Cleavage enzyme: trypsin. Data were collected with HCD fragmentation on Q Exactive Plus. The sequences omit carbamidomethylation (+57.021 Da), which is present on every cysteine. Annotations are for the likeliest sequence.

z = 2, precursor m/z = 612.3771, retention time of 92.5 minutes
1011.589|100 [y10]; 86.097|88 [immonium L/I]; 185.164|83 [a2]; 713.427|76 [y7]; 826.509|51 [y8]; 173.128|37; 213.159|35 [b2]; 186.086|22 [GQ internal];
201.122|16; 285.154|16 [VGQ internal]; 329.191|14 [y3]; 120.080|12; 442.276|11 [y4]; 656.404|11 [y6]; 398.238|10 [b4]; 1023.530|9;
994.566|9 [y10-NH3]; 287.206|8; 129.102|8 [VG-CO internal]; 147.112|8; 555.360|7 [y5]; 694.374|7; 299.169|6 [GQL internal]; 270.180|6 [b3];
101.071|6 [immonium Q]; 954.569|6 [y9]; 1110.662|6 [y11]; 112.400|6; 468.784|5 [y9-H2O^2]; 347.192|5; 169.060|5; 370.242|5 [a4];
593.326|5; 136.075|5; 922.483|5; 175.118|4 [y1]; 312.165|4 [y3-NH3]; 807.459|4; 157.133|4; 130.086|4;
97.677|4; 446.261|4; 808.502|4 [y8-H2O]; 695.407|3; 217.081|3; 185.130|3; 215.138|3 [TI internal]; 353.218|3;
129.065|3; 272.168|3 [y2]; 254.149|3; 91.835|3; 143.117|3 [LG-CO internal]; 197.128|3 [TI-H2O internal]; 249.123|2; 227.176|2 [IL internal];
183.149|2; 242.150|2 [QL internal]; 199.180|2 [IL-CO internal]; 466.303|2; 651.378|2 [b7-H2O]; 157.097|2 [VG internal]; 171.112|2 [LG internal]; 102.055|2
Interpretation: IVGQLGTILGPR
Confidence: 0.99
Molecular formula: C55H98N16O15 | Theoretical neutral mass: 1222.7398 Da | Precursor error: -0.1 ppm | Explained intensity: 78%